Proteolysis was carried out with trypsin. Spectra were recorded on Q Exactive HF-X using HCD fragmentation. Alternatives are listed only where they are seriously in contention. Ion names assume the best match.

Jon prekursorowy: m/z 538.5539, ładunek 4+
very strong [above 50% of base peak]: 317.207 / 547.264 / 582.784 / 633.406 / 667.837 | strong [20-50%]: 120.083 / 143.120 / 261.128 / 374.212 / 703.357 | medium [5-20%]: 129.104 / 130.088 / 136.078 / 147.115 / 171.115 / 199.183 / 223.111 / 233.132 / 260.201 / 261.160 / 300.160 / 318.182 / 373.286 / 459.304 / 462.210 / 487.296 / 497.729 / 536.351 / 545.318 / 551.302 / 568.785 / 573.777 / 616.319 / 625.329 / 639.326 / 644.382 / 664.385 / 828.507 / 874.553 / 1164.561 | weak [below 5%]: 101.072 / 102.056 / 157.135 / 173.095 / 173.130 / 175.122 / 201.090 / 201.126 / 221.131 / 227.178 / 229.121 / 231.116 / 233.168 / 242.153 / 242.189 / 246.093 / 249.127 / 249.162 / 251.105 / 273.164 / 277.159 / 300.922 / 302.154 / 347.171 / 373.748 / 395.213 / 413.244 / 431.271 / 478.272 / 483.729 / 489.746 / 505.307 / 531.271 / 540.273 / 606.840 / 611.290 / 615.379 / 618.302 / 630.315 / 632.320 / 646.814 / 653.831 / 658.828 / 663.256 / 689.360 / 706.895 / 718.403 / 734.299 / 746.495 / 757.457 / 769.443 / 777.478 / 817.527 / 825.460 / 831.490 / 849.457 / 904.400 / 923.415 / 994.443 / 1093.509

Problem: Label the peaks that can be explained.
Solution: 147.115 [y1], 260.201 [y2], 373.286 [y3], 536.351 [y4], 633.406 [y5], 317.207 [y5^2], 746.495 [y6], 373.748 [y6^2], 817.527 [y7], 874.553 [y8], 171.115 [b2], 318.182 [b3], 431.271 [b4], 489.746 [b9^2], 547.264 [b10^2], 1164.561 [b11], 582.784 [b11^2], 639.326 [b12^2], 667.837 [b13^2], 703.357 [b14^2], 129.104 [y1-H2O], 130.088 [y1-NH3], 242.189 [y2-H2O], 573.777 [b11-H2O^2], 630.315 [b12-H2O^2], 658.828 [b13-H2O^2], 143.120 [a2], 173.130 [int(LS-CO)], 199.183 [int(LL-CO)], 201.126 [int(LS)], 227.178 [int(LL)], 233.132 [int(PY-CO)], 242.153 [int(AIG)], 249.162 [int(YL-CO)], 261.128 [int(PY)], 277.159 [int(YL)], 300.160 [int(DAI)], 374.212 [int(LPY)], 487.296 [int(LPYL)], 102.056 [E immonium], 120.083 [F immonium], 136.078 [Y immonium]

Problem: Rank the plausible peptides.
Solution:
#1 AVFLSHGHEDAIGALPYLLK (firm, 99%)

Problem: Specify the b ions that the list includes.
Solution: b2, b3, b4, b9, b10, b11, b12, b13 and b14.

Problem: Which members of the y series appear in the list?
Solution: y1, y2, y3, y4, y5, y6, y7 and y8.

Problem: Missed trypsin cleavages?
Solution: None were missed.